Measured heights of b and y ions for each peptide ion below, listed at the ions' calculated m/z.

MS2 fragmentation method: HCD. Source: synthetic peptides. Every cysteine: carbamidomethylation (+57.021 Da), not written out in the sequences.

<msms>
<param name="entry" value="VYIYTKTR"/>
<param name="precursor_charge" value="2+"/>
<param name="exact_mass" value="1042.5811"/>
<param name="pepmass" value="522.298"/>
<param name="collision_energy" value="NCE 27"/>
<data>
<pt mz="175.119" intensity="3" ion="y1"/>
<pt mz="263.139" intensity="85" ion="b2"/>
<pt mz="276.167" intensity="5" ion="y2"/>
<pt mz="334.690" intensity="7" ion="y5++"/>
<pt mz="376.223" intensity="16" ion="b3"/>
<pt mz="391.232" intensity="65" ion="y6++"/>
<pt mz="404.262" intensity="8" ion="y3"/>
<pt mz="472.764" intensity="53" ion="y7++"/>
<pt mz="505.309" intensity="34" ion="y4"/>
<pt mz="539.286" intensity="1" ion="b4"/>
<pt mz="640.334" intensity="1" ion="b5"/>
<pt mz="668.373" intensity="93" ion="y5"/>
<pt mz="781.457" intensity="100" ion="y6"/>
<pt mz="869.477" intensity="1" ion="b7"/>
<pt mz="944.520" intensity="14" ion="y7"/>
</data>
</msms>

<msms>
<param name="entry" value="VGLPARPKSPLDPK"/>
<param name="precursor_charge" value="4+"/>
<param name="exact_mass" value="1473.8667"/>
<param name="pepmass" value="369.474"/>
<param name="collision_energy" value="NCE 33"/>
<data>
<pt mz="147.113" intensity="20" ion="y1"/>
<pt mz="157.097" intensity="5" ion="b2"/>
<pt mz="244.166" intensity="100" ion="y2"/>
<pt mz="270.181" intensity="1" ion="b3"/>
<pt mz="273.845" intensity="1" ion="b8+++"/>
<pt mz="359.193" intensity="1" ion="y3"/>
<pt mz="402.572" intensity="1" ion="y11+++"/>
<pt mz="410.264" intensity="6" ion="b8++"/>
<pt mz="411.243" intensity="1" ion="b12+++"/>
<pt mz="438.271" intensity="1" ion="b5"/>
<pt mz="453.780" intensity="1" ion="b9++"/>
<pt mz="459.273" intensity="1" ion="y13+++"/>
<pt mz="472.277" intensity="1" ion="y4"/>
<pt mz="554.827" intensity="1" ion="y10++"/>
<pt mz="569.329" intensity="2" ion="y5"/>
<pt mz="603.354" intensity="9" ion="y11++"/>
<pt mz="656.361" intensity="1" ion="y6"/>
<pt mz="819.520" intensity="2" ion="b8"/>
<pt mz="881.509" intensity="1" ion="y8"/>
</data>
</msms>

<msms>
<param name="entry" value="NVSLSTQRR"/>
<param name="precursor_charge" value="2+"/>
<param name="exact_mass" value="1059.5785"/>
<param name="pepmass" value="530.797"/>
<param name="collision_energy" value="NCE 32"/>
<data>
<pt mz="175.119" intensity="89" ion="y1"/>
<pt mz="214.119" intensity="100" ion="b2"/>
<pt mz="301.151" intensity="19" ion="b3"/>
<pt mz="380.725" intensity="7" ion="y6++"/>
<pt mz="424.241" intensity="43" ion="y7++"/>
<pt mz="473.775" intensity="24" ion="y8++"/>
<pt mz="647.358" intensity="28" ion="y5"/>
<pt mz="760.442" intensity="14" ion="y6"/>
<pt mz="847.474" intensity="49" ion="y7"/>
<pt mz="886.474" intensity="38" ion="b8"/>
</data>
</msms>

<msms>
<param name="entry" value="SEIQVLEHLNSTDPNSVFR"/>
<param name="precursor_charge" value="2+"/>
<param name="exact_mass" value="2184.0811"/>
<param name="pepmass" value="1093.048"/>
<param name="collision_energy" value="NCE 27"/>
<data>
<pt mz="175.119" intensity="7" ion="y1"/>
<pt mz="217.082" intensity="5" ion="b2"/>
<pt mz="322.187" intensity="7" ion="y2"/>
<pt mz="330.166" intensity="6" ion="b3"/>
<pt mz="421.256" intensity="2" ion="y3"/>
<pt mz="458.225" intensity="10" ion="b4"/>
<pt mz="508.288" intensity="2" ion="y4"/>
<pt mz="557.293" intensity="16" ion="b5"/>
<pt mz="622.331" intensity="1" ion="y5"/>
<pt mz="670.377" intensity="6" ion="b6"/>
<pt mz="693.842" intensity="4" ion="y12++"/>
<pt mz="719.383" intensity="100" ion="y6"/>
<pt mz="758.363" intensity="2" ion="y13++"/>
<pt mz="799.420" intensity="8" ion="b7"/>
<pt mz="814.905" intensity="6" ion="y14++"/>
<pt mz="834.410" intensity="6" ion="y7"/>
<pt mz="864.439" intensity="8" ion="y15++"/>
<pt mz="928.469" intensity="6" ion="y16++"/>
<pt mz="935.458" intensity="5" ion="y8"/>
<pt mz="936.479" intensity="16" ion="b8"/>
<pt mz="985.010" intensity="9" ion="y17++"/>
<pt mz="1022.490" intensity="10" ion="y9"/>
<pt mz="1049.563" intensity="17" ion="b9"/>
<pt mz="1136.533" intensity="23" ion="y10"/>
<pt mz="1163.605" intensity="6" ion="b10"/>
<pt mz="1249.617" intensity="15" ion="y11"/>
<pt mz="1250.638" intensity="14" ion="b11"/>
<pt mz="1351.685" intensity="2" ion="b12"/>
<pt mz="1386.676" intensity="22" ion="y12"/>
<pt mz="1466.712" intensity="37" ion="b13"/>
<pt mz="1515.719" intensity="13" ion="y13"/>
<pt mz="1628.803" intensity="10" ion="y14"/>
<pt mz="1727.871" intensity="2" ion="y15"/>
</data>
</msms>

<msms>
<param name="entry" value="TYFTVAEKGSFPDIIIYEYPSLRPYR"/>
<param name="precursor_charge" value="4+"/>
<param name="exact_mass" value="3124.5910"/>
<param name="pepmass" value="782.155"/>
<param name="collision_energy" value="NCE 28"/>
<data>
<pt mz="175.119" intensity="8" ion="y1"/>
<pt mz="265.118" intensity="48" ion="b2"/>
<pt mz="412.187" intensity="10" ion="b3"/>
<pt mz="435.235" intensity="3" ion="y3"/>
<pt mz="444.756" intensity="5" ion="y7++"/>
<pt mz="513.234" intensity="8" ion="b4"/>
<pt mz="526.288" intensity="29" ion="y8++"/>
<pt mz="590.809" intensity="24" ion="y9++"/>
<pt mz="612.303" intensity="4" ion="b5"/>
<pt mz="632.340" intensity="10" ion="y15+++"/>
<pt mz="672.341" intensity="83" ion="y10++"/>
<pt mz="683.340" intensity="3" ion="b6"/>
<pt mz="722.343" intensity="4" ion="b13++"/>
<pt mz="728.883" intensity="100" ion="y11++"/>
<pt mz="729.381" intensity="89" ion="y18+++"/>
<pt mz="772.079" intensity="16" ion="y19+++"/>
<pt mz="778.885" intensity="3" ion="b14++"/>
<pt mz="785.425" intensity="62" ion="y12++"/>
<pt mz="812.383" intensity="3" ion="b7"/>
<pt mz="815.093" intensity="4" ion="y20+++"/>
<pt mz="835.427" intensity="3" ion="b15++"/>
<pt mz="838.772" intensity="17" ion="y21+++"/>
<pt mz="841.967" intensity="27" ion="y13++"/>
<pt mz="871.795" intensity="15" ion="y22+++"/>
<pt mz="888.505" intensity="5" ion="y7"/>
<pt mz="899.480" intensity="25" ion="y14++"/>
<pt mz="905.478" intensity="33" ion="y23+++"/>
<pt mz="940.477" intensity="3" ion="b8"/>
<pt mz="948.007" intensity="45" ion="y15++"/>
<pt mz="954.501" intensity="52" ion="y24+++"/>
<pt mz="1021.541" intensity="9" ion="y16++"/>
<pt mz="1051.568" intensity="5" ion="y8"/>
<pt mz="1065.057" intensity="10" ion="y17++"/>
<pt mz="1084.531" intensity="10" ion="b10"/>
<pt mz="1093.568" intensity="36" ion="y18++"/>
<pt mz="1157.615" intensity="13" ion="y19++"/>
<pt mz="1222.136" intensity="6" ion="y20++"/>
<pt mz="1231.599" intensity="8" ion="b11"/>
<pt mz="1257.655" intensity="8" ion="y21++"/>
<pt mz="1443.679" intensity="6" ion="b13"/>
<pt mz="1556.763" intensity="3" ion="b14"/>
</data>
</msms>

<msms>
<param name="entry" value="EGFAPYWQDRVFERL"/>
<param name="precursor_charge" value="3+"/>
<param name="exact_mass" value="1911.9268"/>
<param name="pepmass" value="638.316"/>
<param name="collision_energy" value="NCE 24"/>
<data>
<pt mz="132.102" intensity="1" ion="y1"/>
<pt mz="187.071" intensity="3" ion="b2"/>
<pt mz="288.203" intensity="1" ion="y2"/>
<pt mz="334.140" intensity="8" ion="b3"/>
<pt mz="405.177" intensity="3" ion="b4"/>
<pt mz="410.245" intensity="1" ion="y6++"/>
<pt mz="467.759" intensity="1" ion="y7++"/>
<pt mz="531.788" intensity="4" ion="y8++"/>
<pt mz="564.314" intensity="1" ion="y4"/>
<pt mz="624.828" intensity="9" ion="y9++"/>
<pt mz="706.359" intensity="8" ion="y10++"/>
<pt mz="754.886" intensity="100" ion="y11++"/>
<pt mz="790.404" intensity="14" ion="y12++"/>
<pt mz="819.484" intensity="1" ion="y6"/>
<pt mz="863.939" intensity="4" ion="y13++"/>
<pt mz="892.449" intensity="2" ion="y14++"/>
</data>
</msms>

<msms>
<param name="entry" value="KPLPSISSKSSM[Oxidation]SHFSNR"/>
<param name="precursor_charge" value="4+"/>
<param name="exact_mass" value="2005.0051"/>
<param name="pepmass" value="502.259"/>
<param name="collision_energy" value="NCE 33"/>
<data>
<pt mz="175.119" intensity="29" ion="y1"/>
<pt mz="226.155" intensity="13" ion="b2"/>
<pt mz="289.162" intensity="7" ion="y2"/>
<pt mz="330.664" intensity="7" ion="y5++"/>
<pt mz="339.239" intensity="15" ion="b3"/>
<pt mz="376.194" intensity="26" ion="y3"/>
<pt mz="457.542" intensity="8" ion="y12+++"/>
<pt mz="491.214" intensity="10" ion="y8++"/>
<pt mz="495.237" intensity="8" ion="y13+++"/>
<pt mz="523.324" intensity="22" ion="b5"/>
<pt mz="524.247" intensity="15" ion="y14+++"/>
<pt mz="534.730" intensity="22" ion="y9++"/>
<pt mz="556.598" intensity="100" ion="y15+++"/>
<pt mz="594.293" intensity="12" ion="y16+++"/>
<pt mz="598.777" intensity="17" ion="y10++"/>
<pt mz="636.408" intensity="17" ion="b6"/>
<pt mz="642.294" intensity="27" ion="y11++"/>
<pt mz="660.321" intensity="20" ion="y5"/>
<pt mz="685.810" intensity="37" ion="y12++"/>
<pt mz="742.352" intensity="16" ion="y13++"/>
<pt mz="747.353" intensity="19" ion="y6"/>
<pt mz="785.868" intensity="34" ion="y14++"/>
<pt mz="834.394" intensity="81" ion="y15++"/>
<pt mz="1068.453" intensity="12" ion="y9"/>
</data>
</msms>

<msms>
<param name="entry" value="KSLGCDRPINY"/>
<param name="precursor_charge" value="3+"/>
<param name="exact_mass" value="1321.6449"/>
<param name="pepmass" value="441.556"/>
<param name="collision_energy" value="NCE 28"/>
<data>
<pt mz="182.081" intensity="43" ion="y1"/>
<pt mz="216.134" intensity="3" ion="b2"/>
<pt mz="273.639" intensity="2" ion="b5++"/>
<pt mz="296.124" intensity="7" ion="y2"/>
<pt mz="329.218" intensity="4" ion="b3"/>
<pt mz="331.152" intensity="1" ion="b6++"/>
<pt mz="386.240" intensity="4" ion="b4"/>
<pt mz="409.203" intensity="38" ion="b7++"/>
<pt mz="409.208" intensity="38" ion="y3"/>
<pt mz="457.729" intensity="22" ion="b8++"/>
<pt mz="506.261" intensity="5" ion="y4"/>
<pt mz="514.271" intensity="73" ion="b9++"/>
<pt mz="571.293" intensity="100" ion="b10++"/>
<pt mz="661.297" intensity="1" ion="b6"/>
<pt mz="817.398" intensity="1" ion="b7"/>
</data>
</msms>

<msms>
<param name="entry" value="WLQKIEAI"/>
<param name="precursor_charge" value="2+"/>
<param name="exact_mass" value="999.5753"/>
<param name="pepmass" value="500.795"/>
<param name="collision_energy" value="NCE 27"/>
<data>
<pt mz="132.102" intensity="54" ion="y1"/>
<pt mz="203.139" intensity="41" ion="y2"/>
<pt mz="300.171" intensity="38" ion="b2"/>
<pt mz="332.182" intensity="5" ion="y3"/>
<pt mz="335.208" intensity="2" ion="b5++"/>
<pt mz="399.729" intensity="5" ion="b6++"/>
<pt mz="407.755" intensity="1" ion="y7++"/>
<pt mz="428.229" intensity="13" ion="b3"/>
<pt mz="435.248" intensity="10" ion="b7++"/>
<pt mz="445.266" intensity="5" ion="y4"/>
<pt mz="556.324" intensity="6" ion="b4"/>
<pt mz="573.361" intensity="29" ion="y5"/>
<pt mz="669.408" intensity="13" ion="b5"/>
<pt mz="701.419" intensity="100" ion="y6"/>
<pt mz="798.451" intensity="26" ion="b6"/>
<pt mz="814.503" intensity="52" ion="y7"/>
<pt mz="869.488" intensity="37" ion="b7"/>
</data>
</msms>